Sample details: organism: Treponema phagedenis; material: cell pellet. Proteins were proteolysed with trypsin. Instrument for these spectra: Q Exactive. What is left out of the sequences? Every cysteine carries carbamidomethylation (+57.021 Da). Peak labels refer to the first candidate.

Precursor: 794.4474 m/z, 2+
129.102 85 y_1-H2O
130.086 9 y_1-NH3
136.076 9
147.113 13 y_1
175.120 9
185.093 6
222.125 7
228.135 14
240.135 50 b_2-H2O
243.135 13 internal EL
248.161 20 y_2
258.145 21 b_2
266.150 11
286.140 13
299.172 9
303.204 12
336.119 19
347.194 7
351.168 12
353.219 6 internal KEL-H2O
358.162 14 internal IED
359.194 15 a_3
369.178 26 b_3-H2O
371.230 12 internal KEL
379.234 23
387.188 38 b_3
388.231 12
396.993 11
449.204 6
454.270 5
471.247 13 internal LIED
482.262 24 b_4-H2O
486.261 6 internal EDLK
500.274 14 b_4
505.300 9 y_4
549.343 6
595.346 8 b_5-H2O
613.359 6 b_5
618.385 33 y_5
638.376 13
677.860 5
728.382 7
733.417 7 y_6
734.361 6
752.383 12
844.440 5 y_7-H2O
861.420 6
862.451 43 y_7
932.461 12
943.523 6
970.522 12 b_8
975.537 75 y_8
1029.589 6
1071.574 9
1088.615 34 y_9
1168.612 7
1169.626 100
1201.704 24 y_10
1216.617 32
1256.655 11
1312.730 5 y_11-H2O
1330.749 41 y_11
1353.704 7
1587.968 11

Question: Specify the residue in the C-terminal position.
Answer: Lysine (K).

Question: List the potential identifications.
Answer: EKELLIEDLKETK 99%

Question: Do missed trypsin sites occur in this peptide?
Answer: The enzyme failed to cut after K2 and K10, giving a count of 2.

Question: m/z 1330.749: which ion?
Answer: The ion observed at m/z 1330.749 is y_11. It represents the last 11 residues (ELLIEDLKETK), charge 1+.

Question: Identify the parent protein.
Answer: Trigger factor (tig, A0AAE6M8H5, Treponema phagedenis), residues 421 to 433.